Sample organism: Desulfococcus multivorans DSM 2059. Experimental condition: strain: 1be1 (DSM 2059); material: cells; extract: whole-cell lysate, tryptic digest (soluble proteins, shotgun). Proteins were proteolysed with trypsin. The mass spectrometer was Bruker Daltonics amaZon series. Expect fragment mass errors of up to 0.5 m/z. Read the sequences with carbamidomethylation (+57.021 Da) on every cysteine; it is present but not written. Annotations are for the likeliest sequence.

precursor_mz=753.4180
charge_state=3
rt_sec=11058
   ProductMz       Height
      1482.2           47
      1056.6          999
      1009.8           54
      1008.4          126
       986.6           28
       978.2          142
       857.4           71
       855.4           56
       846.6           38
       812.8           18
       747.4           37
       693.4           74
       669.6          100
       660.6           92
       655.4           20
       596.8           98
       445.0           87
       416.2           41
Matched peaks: 416.2 y4+; 660.6 y6+; 846.6 y8+; 445.0 b4+; 857.4 b8+; 978.2 b19++; 1056.6 b21++; 655.4 b6-H2O+; 855.4 b17-H2O++
Call: AMLEDIAILTGGQVVSEDIGVK
Posterior probability: 90%
Modified residues: none
Theoretical neutral mass: 2257.1875 Da
Precursor mass error: +19.7 ppm
Cleavages seen: 7 of 21
From protein: Chaperonin GroEL (groEL, S7TX77)
Location: 286-307